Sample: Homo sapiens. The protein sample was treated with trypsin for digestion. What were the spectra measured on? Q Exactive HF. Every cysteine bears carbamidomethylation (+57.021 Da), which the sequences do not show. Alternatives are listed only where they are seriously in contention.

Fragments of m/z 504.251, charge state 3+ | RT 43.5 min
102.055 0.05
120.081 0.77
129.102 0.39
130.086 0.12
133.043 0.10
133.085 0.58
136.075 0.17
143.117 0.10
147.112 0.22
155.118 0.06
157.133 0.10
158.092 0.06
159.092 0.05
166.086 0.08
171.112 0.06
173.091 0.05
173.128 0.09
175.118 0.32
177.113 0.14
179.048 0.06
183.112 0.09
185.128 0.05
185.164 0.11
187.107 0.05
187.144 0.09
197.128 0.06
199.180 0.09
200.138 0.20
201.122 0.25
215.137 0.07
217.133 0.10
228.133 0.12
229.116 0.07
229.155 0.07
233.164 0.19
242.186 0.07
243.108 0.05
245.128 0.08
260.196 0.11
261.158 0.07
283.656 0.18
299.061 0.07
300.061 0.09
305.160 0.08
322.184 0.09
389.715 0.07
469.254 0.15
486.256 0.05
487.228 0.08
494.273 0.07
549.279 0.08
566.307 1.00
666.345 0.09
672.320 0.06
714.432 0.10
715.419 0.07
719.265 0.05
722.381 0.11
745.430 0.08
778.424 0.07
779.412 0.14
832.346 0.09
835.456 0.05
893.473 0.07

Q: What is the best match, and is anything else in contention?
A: IKN(deam)Q(deam)ADCIPFFR, very strong

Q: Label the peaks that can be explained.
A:
imm(F)	120.081
imm(C(cam))	133.043
y1-17	158.092
y1	175.118
b2	242.186
y4^2	283.656
y2-17	305.160
y2	322.184
y3	469.254
b4	486.256
y4-17	549.279
y4	566.307
b6	672.320
b7	832.346

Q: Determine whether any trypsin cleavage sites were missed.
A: 1, after K2.

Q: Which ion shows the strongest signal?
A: m/z 566.307 is due to y4, that is, the last 4 residues (PFFR), charge 1+.

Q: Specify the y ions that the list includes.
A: y1, y2, y3 and y4.

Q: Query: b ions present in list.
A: b2, b4, b6 and b7.